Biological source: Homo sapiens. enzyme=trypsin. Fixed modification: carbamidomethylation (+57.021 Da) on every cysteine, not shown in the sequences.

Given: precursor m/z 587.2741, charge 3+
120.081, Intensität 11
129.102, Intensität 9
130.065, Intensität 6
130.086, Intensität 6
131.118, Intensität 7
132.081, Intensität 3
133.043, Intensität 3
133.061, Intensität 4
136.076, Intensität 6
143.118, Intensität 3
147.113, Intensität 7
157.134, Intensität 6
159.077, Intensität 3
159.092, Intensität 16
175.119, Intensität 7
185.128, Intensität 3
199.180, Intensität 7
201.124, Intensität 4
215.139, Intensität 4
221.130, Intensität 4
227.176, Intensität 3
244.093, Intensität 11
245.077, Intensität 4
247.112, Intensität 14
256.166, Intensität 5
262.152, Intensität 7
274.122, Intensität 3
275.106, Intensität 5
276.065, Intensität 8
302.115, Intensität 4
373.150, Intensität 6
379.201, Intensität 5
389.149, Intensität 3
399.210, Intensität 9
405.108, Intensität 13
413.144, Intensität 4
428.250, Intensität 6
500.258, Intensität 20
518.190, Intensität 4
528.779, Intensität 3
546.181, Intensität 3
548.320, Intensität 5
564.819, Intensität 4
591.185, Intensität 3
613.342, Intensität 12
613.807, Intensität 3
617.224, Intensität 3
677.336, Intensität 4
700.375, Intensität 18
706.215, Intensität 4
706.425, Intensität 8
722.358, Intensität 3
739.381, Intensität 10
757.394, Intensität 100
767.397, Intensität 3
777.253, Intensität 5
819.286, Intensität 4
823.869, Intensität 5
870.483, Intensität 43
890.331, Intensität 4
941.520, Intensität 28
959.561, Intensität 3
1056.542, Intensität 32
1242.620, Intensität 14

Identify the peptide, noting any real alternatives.
ICDQ(+0.98)WDALGSLTHSR
How sure: 99%

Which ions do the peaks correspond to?
133.043 (immonium C(cam)); 157.134 (int. AL-CO); 159.092 (immonium W); 175.119 (y1); 185.128 (int. AL); 201.124 (int. SL); 215.139 (int. LT); 245.077 (int. DQ(+0.98)); 262.152 (y2); 274.122 (b2); 276.065 (int. CD); 302.115 (int. WD); 373.150 (int. WDA); 379.201 (y7 2+); 389.149 (b3); 399.210 (y3); 405.108 (int. CDQ(+0.98)); 500.258 (y4); 518.190 (b4); 528.779 (y10 2+); 546.181 (int. DQ(+0.98)WD); 591.185 (int. CDQ(+0.98)W); 613.342 (y5); 677.336 (y12-H2O 2+); 700.375 (y6); 739.381 (y7-H2O); 757.394 (y7); 819.286 (b6); 823.869 (y14 2+); 870.483 (y8); 890.331 (b7); 941.520 (y9); 1056.542 (y10); 1242.620 (y11)

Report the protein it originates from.
Alpha-actinin-4 (ACTN4, O43707), residues 498 to 512.

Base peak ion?
m/z 757.394 = y7; the last 7 residues (GSLTHSR), charge 1+.

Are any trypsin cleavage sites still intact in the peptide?
No missed sites.